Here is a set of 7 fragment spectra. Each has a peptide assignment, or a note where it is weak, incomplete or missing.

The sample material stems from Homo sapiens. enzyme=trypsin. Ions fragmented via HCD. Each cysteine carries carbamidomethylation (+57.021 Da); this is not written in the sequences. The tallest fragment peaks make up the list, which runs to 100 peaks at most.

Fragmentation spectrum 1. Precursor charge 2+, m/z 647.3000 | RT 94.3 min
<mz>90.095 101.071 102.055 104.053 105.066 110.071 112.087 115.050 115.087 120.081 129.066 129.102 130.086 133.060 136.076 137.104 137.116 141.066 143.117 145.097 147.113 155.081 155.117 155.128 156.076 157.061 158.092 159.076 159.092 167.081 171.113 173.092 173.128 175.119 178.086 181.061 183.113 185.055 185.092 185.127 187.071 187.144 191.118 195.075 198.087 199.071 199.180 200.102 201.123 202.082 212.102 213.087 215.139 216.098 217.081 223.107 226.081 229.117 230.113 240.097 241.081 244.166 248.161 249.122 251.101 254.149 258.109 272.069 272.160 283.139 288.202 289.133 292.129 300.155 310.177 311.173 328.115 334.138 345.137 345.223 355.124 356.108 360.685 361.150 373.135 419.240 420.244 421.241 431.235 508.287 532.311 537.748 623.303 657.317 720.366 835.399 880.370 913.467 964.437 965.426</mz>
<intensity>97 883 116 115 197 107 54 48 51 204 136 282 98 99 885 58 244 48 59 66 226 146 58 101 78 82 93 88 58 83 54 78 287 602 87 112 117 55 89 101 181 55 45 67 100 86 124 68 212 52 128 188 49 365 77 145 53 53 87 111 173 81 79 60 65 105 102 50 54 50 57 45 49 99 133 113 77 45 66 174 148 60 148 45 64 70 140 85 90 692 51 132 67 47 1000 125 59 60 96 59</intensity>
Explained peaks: 175.119 is y1 +R, 288.202 is y2 +I, 345.223 is y3 +G, 508.287 is y4 +Y, 720.366 is y6 +PD, 360.685 is y6²⁺, 835.399 is y7 +D, 964.437 is y8 +E, 201.123 is b2 +LS, 158.092 is y1-NH3, 183.113 is b2-H2O, 173.128 is a2, 328.115 is internal-DPD, 102.055 is imm. E, 112.087 is imm. R-NH3, 136.076 is imm. Y
Top candidate: LSQ(deam)EDPDYGIR
Probability correct: 0.70
Other candidates: LSQEDPDYGIR selected as M+1 0.30
Protein: Catalase (CAT, P04040)
Protein positions: 253-263
Precursor neutral mass: 1292.585 Da

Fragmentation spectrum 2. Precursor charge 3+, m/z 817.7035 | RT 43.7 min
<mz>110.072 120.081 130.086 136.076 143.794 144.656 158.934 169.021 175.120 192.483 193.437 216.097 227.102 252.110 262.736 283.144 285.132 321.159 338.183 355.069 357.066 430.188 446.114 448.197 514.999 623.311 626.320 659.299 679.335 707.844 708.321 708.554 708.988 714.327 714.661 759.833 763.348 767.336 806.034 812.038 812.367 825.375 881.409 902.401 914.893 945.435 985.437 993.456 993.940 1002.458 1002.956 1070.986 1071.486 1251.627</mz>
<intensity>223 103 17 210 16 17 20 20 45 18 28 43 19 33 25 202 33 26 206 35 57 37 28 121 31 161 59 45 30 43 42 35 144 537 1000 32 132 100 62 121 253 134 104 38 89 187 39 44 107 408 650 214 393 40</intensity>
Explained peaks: 175.120 is y1 +R, 338.183 is y2 +Y, 623.311 is y5 +VGE, 825.375 is y7 +SD, 881.409 is y14²⁺, 945.435 is y15²⁺ +Q, 1002.458 is y16²⁺ +N, 1070.986 is y17²⁺ +H, 714.327 is y17³⁺, 763.348 is y18³⁺ +F, 448.197 is b3 +YFH, 914.893 is b14²⁺, 321.159 is y2-NH3, 993.456 is y16-H2O²⁺, 993.940 is y16-NH3²⁺, 430.188 is b3-H2O, 283.144 is a2, 812.038 is p-NH3³⁺, 110.072 is imm. H, 120.081 is imm. F, 136.076 is imm. Y, 714.661 is y17³⁺ 13C, 812.367 is p-NH3³⁺ 13C, 1002.956 is y16²⁺ 13C, 1071.486 is y17²⁺ 13C
Top candidate: YFHNQEEFLRFDSDVGEYR
Probability correct: 0.90
Formula: C111H151N29O35
Bonds covered: 9 of 18
Protein: HLA class II histocompatibility antigen, DR beta 3 chain (HLA-DRB3, P79483)
Protein positions: 59-77
Precursor neutral mass: 2450.089 Da
Residues whose order the peaks leave open: E6-D12, S13-D14, V15-E17

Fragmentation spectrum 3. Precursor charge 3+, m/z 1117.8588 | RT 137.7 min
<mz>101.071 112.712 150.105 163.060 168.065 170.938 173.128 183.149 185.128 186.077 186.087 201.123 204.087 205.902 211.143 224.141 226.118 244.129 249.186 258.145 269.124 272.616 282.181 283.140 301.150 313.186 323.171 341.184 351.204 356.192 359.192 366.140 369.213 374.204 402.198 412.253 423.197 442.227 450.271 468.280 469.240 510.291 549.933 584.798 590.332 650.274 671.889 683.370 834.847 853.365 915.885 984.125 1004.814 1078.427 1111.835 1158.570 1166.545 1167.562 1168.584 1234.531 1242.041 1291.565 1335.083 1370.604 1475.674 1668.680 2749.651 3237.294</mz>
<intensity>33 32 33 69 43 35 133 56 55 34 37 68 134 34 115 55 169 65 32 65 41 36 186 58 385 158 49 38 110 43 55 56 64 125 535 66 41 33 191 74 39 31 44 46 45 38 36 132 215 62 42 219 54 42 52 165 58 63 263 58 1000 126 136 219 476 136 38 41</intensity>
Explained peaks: 853.365 is y7, 1668.680 is y15, 834.847 is y15²⁺, 1242.041 is y24²⁺, 1291.565 is y25²⁺ +V, 1335.083 is y26²⁺ +S, 1370.604 is y27²⁺ +A, 1475.674 is y29²⁺ +PI, 244.129 is b2 +(carb)-TV, 301.150 is b3 +G, 402.198 is b4 +T, 683.370 is b7 +PIA, 258.145 is y2-H2O, 226.118 is b2-H2O, 283.140 is b3-H2O, 374.204 is a4, 1111.835 is p-H2O³⁺, 173.128 is internal-TV-CO, 183.149 is internal-PI-CO, 185.128 is internal-IA, 201.123 is internal-TV, 211.143 is internal-PI, 282.181 is internal-PIA, 341.184 is internal-SVPG, 359.192 is internal-TGTV, 369.213 is internal-GTPI, 468.280 is internal-PIASV
Top candidate: (carb)-TVGTPIASVPGSTNTGTVPGSEKDSDSMETEEK
Probability correct: 0.90
Formula: C136H223N37O59S
Bonds covered: 9 of 32
Protein: 26S proteasome non-ATPase regulatory subunit 1 (PSMD1, Q99460)
Protein positions: 270-302
Precursor neutral mass: 3350.555 Da
Residues whose order the peaks leave open: T1-V2, P5-I6, P10-V18, P19-D26, S27-K33

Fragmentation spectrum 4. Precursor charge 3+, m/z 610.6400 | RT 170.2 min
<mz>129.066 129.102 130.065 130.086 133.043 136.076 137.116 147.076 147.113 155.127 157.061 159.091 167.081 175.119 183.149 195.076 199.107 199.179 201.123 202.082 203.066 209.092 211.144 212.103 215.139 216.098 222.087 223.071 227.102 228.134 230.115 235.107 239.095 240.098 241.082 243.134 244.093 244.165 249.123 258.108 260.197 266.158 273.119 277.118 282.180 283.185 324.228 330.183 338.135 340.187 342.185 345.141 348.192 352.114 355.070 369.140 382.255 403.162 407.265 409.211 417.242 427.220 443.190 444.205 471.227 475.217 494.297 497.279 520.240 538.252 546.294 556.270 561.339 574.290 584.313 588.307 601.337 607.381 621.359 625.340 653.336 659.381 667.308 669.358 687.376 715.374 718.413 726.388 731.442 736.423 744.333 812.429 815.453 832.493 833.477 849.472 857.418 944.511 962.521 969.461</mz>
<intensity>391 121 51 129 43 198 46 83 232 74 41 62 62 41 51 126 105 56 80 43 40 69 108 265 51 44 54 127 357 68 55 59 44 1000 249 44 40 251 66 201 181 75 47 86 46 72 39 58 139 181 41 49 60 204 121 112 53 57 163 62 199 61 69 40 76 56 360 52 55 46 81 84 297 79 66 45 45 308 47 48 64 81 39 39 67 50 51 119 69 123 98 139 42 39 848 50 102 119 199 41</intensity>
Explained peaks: 147.113 is y1 +K, 260.197 is y2 +L, 407.265 is y3 +F, 494.297 is y4 +S, 607.381 is y5 +L, 736.423 is y6 +E, 833.477 is y7 +P, 417.242 is y7²⁺, 962.521 is y8 +E, 129.102 is y1-H2O, 130.086 is y1-NH3, 718.413 is y6-H2O, 944.511 is y8-H2O, 273.119 is a2, 330.183 is internal-LSF-H2O, 340.187 is internal-PEL, 348.192 is internal-LSF, 427.220 is internal-PELS, 574.290 is internal-PELSF, 687.376 is internal-PELSFL
Top candidate: (carb)-EQGPREQEPELSFLK
Probability correct: 0.99
Formula: C79H124N22O28
Bonds covered: 8 of 14
Protein: Pre-B-cell leukemia transcription factor-interacting protein 1 (PBXIP1, Q96AQ6)
Protein positions: 368-382
Precursor neutral mass: 1828.898 Da
Residues whose order the peaks leave open: E1-Q7

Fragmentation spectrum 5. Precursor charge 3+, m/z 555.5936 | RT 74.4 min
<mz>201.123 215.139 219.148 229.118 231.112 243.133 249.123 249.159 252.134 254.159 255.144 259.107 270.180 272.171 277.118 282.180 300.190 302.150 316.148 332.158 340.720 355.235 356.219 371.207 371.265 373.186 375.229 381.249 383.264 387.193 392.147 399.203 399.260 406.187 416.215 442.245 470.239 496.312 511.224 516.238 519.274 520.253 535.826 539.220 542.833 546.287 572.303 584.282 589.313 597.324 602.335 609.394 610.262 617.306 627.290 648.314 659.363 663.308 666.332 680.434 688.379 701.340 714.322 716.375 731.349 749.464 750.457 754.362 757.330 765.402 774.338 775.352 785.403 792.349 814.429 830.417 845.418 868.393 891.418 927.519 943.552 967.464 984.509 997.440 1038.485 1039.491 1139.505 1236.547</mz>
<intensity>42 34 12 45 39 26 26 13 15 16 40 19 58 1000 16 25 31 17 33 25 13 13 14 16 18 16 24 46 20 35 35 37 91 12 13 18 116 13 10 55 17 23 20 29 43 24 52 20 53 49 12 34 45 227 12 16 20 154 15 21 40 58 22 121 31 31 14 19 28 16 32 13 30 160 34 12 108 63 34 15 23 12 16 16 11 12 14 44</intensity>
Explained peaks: 272.171 is y2 +PR, 387.193 is y3 +D, 516.238 is y4 +E, 663.308 is y5 +F, 332.158 is y5²⁺, 792.349 is y6 +E, 891.418 is y7 +V, 1038.485 is y8 +F, 754.362 is y13²⁺, 627.290 is b6, 254.159 is y2-H2O, 255.144 is y2-NH3, 774.338 is y6-H2O, 539.220 is b5-NH3, 610.262 is b6-NH3, 757.330 is b7-NH3, 201.123 is internal-VE-CO, 229.118 is internal-VE, 249.123 is internal-EF-CO, 252.134 is internal-PPG, 259.107 is internal-EF-H2O, 277.118 is internal-EF, 302.150 is internal-PGF, 373.186 is internal-PGFA, 392.147 is internal-FED, 399.203 is internal-PPGF, 470.239 is internal-PPGFA, 520.253 is internal-PGFAF, 617.306 is internal-PPGFAF, 1039.491 is y8 13C
Top candidate: (carb)-NPPGFAFVEFEDPR
Probability correct: 0.99
Formula: C77H105N19O23
Bonds covered: 8 of 13
Precursor neutral mass: 1663.759 Da
Residues whose order the peaks leave open: P2-A6, P13-R14

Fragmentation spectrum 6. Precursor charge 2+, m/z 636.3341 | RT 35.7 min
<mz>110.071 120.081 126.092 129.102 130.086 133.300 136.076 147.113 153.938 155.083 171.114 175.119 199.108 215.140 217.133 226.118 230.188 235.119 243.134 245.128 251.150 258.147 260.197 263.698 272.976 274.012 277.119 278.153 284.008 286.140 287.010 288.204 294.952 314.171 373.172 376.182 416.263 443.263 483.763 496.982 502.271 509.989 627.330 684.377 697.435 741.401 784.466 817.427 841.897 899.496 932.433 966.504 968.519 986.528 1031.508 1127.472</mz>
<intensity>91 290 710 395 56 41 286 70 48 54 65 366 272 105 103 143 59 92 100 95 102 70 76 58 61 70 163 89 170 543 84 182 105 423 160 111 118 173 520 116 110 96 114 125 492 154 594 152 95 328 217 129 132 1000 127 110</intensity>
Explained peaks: 175.119 is y1 +R, 288.204 is y2 +L, 416.263 is y3 +Q, 697.435 is y6 +PAI, 784.466 is y7 +S, 899.496 is y8 +D, 986.528 is y9 +S, 286.140 is b2 +(ac)-DK, 373.172 is b3 +S, 968.519 is y9-H2O, 258.147 is a2, 627.330 is p-H2O²⁺
Top candidate: (ac)-DKSDSPAIQLR
Probability correct: 0.98
Formula: C53H90N16O20
Bonds covered: 7 of 10
Protein: Paired amphipathic helix protein Sin3a (SIN3A, Q96ST3)
Protein positions: 936-946
Precursor neutral mass: 1270.654 Da
Residues whose order the peaks leave open: D1-K2, P6-I8

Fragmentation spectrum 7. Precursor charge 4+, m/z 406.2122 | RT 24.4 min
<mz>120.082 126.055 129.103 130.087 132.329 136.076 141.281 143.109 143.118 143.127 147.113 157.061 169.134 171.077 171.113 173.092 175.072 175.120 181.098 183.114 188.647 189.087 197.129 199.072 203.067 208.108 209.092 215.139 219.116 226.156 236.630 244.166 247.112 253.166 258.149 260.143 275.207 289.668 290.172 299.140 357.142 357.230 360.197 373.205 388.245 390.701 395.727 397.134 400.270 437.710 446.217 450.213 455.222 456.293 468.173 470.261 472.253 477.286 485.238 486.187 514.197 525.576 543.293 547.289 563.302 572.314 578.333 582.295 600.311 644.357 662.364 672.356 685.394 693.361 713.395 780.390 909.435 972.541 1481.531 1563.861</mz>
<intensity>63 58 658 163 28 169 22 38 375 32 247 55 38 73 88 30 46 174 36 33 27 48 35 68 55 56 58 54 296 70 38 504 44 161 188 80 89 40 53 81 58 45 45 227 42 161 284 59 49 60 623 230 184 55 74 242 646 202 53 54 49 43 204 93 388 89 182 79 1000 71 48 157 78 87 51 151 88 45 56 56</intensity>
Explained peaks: 147.113 is y1 +K, 275.207 is y2 +K, 477.286 is y4 +AM, 578.333 is y5 +T, 289.668 is y5²⁺, 693.361 is y6 +D, 780.390 is y7 +S, 390.701 is y7²⁺, 909.435 is y8 +E, 455.222 is y8²⁺, 472.253 is b4, 236.630 is b4²⁺, 543.293 is b5 +A, 600.311 is b6 +G, 713.395 is b7 +L, 129.103 is y1-H2O, 130.087 is y1-NH3, 446.217 is y8-H2O²⁺, 253.166 is b2-NH3, 582.295 is b6-H2O, 572.314 is a6, 143.118 is internal-GL-CO, 171.113 is internal-GL, 173.092 is internal-TA, 175.072 is internal-SD-CO, 203.067 is internal-SD, 260.143 is internal-MK
Top candidate: LRSDAGLESDTAMKK
Probability correct: 0.99
Formula: C66H116N20O25S
Bonds covered: 10 of 14
Protein: Nucleolar RNA helicase 2 (DDX21, Q9NR30)
Protein positions: 5-19
Precursor neutral mass: 1620.820 Da
Residues whose order the peaks leave open: L1-D4, A12-M13